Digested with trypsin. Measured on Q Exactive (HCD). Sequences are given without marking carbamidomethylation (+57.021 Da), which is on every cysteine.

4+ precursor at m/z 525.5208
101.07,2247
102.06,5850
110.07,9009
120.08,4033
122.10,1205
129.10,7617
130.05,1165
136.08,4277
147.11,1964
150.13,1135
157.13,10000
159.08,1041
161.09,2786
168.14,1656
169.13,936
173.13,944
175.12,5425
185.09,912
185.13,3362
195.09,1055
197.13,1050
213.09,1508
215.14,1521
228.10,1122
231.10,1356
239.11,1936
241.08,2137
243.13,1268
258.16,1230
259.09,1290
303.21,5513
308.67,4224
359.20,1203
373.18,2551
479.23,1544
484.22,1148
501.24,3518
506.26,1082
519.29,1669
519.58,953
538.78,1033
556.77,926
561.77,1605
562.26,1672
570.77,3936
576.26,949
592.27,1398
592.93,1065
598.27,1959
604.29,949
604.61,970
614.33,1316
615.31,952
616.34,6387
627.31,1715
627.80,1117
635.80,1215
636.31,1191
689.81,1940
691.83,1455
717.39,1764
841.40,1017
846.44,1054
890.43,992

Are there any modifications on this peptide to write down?
Yep: oxidation on M9.

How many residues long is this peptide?
It contains 18 residues.

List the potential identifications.
HTVKPVSDM(+15.99)ELETPTDKR (0.99)

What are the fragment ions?
102.06: imm E | 110.07: imm H | 175.12: y1+ | 239.11: b2+ | 303.21: y2+ | 308.67: y5++ | 359.20: y6++ | 506.26: b9++ | 519.29: y4+ | 561.77: b10-H2O++ | 562.26: b10-NH3++ | 570.77: b10++ | 616.34: y5+ | 627.31: b11++ | 691.83: b12++ | 717.39: y6+ | 841.40: b15++ | 846.44: y7+